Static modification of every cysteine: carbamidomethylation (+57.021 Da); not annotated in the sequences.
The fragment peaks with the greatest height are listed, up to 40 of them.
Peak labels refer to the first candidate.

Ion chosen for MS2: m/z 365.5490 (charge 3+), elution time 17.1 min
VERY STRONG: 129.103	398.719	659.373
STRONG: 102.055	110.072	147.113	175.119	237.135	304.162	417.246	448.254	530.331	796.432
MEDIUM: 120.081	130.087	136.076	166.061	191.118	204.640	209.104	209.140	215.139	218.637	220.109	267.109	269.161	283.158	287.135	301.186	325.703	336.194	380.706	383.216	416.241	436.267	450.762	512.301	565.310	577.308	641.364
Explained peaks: {"102.055": "E immonium", "110.072": "H immonium", "175.119": "y(1)", "209.140": "internal VH-CO", "218.637": "b(4)++", "237.135": "internal VH", "267.109": "internal HE", "283.158": "b(5)++", "287.135": "y(2)-NH3", "304.162": "y(2)", "398.719": "y(6)++", "417.246": "y(3)", "436.267": "b(4)", "448.254": "y(7)++", "512.301": "y(8)++", "530.331": "y(4)", "565.310": "b(5)", "641.364": "y(5)-H2O", "659.373": "y(5)", "796.432": "y(6)"}
Interpretation: AKVHELIER
Assignment confidence: near certain
Modifications: none
Formula: C48H83N15O14
Theoretical neutral mass: 1093.6244 Da
Precursor mass error: +0.7 ppm
Backbone bonds with an ion: 8 of 8
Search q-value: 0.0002
Protein: Apolipoprotein B-100 (APOB, P04114)
Stretches of unproven order: none

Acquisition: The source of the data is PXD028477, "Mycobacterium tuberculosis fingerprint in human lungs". The study covers Homo sapiens and Mycobacterium tuberculosis H37Rv. Sample conditions: material: exhaled breath condensate; extract: total protein, trypsin digest. The digest was prepared with trypsin. Source instrument: Q Exactive HF-X.